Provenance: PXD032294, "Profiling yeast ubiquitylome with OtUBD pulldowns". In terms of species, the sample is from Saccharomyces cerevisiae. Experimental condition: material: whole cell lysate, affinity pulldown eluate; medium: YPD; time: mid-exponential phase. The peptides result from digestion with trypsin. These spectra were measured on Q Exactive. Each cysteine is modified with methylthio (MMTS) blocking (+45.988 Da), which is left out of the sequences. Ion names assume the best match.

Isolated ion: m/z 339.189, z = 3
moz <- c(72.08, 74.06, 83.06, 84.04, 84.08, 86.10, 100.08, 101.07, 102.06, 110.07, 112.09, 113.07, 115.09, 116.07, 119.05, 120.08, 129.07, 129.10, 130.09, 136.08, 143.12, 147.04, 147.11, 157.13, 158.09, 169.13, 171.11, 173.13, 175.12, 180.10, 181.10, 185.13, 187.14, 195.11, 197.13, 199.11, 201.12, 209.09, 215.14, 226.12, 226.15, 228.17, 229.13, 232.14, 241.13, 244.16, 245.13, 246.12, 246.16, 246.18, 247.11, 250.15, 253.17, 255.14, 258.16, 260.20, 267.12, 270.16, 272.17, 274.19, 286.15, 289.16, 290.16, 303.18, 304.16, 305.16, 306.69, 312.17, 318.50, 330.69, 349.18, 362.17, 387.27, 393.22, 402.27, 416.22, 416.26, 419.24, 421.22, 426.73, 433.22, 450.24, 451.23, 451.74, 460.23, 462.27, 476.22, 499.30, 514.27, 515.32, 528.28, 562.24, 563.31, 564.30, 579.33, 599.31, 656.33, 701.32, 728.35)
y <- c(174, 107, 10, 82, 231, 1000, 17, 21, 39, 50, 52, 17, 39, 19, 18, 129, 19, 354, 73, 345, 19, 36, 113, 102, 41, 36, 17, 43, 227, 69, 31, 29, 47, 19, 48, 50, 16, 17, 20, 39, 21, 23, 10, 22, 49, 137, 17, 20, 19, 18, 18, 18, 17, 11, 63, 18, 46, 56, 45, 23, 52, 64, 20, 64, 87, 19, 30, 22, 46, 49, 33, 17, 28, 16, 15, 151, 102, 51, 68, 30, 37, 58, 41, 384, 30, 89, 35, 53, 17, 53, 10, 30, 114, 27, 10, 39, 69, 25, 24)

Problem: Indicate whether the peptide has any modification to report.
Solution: The answer is no.

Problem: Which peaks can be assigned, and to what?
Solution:
y1 +R	175.12
y2 +E	304.16
y6 2+	416.22
y7 2+ +A	451.74
b2 +LA	185.13
y1-NH3	158.09
y2-H2O	286.15
y5-NH3	701.32
a2	157.13
internal LREE	528.28
immonium E-H2O	84.04
immonium L/I	86.10
immonium E	102.06
immonium R-NH3	112.09

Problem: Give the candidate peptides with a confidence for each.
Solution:
  LALREEER	0.98

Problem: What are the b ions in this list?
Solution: b2.

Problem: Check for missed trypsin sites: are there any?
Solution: After R4; 1 in total.

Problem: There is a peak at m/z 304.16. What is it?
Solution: m/z: 304.16 | Ion: y2 | Description: the last 2 residues (ER), charge 1+

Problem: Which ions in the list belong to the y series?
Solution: y1, y2, y6 and y7.